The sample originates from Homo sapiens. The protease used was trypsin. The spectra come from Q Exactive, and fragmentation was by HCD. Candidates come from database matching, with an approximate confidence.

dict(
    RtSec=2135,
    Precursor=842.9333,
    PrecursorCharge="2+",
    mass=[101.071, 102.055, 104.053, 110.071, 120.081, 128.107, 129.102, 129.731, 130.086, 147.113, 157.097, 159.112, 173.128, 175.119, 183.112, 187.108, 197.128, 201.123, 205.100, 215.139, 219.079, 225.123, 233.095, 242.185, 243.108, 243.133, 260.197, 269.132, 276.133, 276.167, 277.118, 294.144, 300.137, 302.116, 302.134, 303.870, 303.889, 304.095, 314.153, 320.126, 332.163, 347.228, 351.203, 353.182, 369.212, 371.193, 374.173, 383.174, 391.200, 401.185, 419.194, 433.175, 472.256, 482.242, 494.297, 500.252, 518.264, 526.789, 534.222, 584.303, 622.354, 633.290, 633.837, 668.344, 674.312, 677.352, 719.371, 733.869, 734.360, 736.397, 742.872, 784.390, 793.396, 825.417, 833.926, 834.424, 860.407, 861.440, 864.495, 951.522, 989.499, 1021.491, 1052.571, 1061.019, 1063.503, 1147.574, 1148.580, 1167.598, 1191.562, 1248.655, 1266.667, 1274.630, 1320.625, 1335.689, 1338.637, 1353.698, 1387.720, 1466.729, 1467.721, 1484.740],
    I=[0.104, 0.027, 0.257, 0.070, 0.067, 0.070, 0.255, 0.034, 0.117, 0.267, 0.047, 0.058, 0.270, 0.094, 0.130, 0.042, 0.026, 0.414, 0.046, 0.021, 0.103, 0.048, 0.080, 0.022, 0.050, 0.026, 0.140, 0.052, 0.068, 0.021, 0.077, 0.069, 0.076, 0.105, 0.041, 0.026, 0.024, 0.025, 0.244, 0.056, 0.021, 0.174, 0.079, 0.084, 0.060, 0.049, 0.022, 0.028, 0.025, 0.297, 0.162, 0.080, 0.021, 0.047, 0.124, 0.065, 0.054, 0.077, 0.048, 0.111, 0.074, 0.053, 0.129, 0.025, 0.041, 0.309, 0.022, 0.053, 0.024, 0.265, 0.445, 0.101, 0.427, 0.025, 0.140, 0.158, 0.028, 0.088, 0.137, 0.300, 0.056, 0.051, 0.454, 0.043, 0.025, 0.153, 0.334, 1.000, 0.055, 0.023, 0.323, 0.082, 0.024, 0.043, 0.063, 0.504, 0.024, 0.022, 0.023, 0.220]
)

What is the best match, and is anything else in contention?
VTMSVDTSKNQFSLK
Conf.: almost certain

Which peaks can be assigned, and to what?
147.113  y(1)
260.197  y(2)
347.228  y(3)
494.297  y(4)
622.354  y(5)
736.397  y(6)
864.495  y(7)
951.522  y(8)
1052.571  y(9)
526.789  y(9) 2+
1167.598  y(10)
584.303  y(10) 2+
1266.667  y(11)
633.837  y(11) 2+
1353.698  y(12)
677.352  y(12) 2+
1484.740  y(13)
742.872  y(13) 2+
793.396  y(14) 2+
201.123  b(2)
332.163  b(3)
419.194  b(4)
518.264  b(5)
633.290  b(6)
1063.503  b(10)
1191.562  b(11)
1338.637  b(12)
129.102  y(1)-H2O
130.086  y(1)-NH3
242.185  y(2)-H2O
719.371  y(6)-NH3
1248.655  y(11)-H2O
1335.689  y(12)-H2O
668.344  y(12)-H2O 2+
1466.729  y(13)-H2O
1467.721  y(13)-NH3
733.869  y(13)-H2O 2+
734.360  y(13)-NH3 2+
784.390  y(14)-H2O 2+
183.112  b(2)-H2O
314.153  b(3)-H2O
401.185  b(4)-H2O
500.252  b(5)-H2O
1320.625  b(12)-H2O
173.128  a(2)
391.200  a(4)
833.926  precursor-H2O 2+
834.424  precursor-NH3 2+
159.112  internal SV-CO
187.108  internal SV
205.100  internal TM-CO
219.079  internal MS
233.095  internal TM
243.108  internal NQ
276.133  internal QF
302.116  internal TMS-H2O
302.134  internal SVD
320.126  internal TMS
433.175  internal MSVD
101.071  imm(Q)
104.053  imm(M)
120.081  imm(F)

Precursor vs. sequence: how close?
Calculated m/z: 842.9324; error: +1.1 ppm.

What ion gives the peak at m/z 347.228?
The ion y(3) gives the peak at m/z 347.228; it corresponds to the last 3 residues (SLK), charge 1+.

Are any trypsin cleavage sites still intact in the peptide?
The chain stayed uncut after K9, which makes 1.

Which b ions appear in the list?
b2, b3, b4, b5, b6, b10, b11 and b12.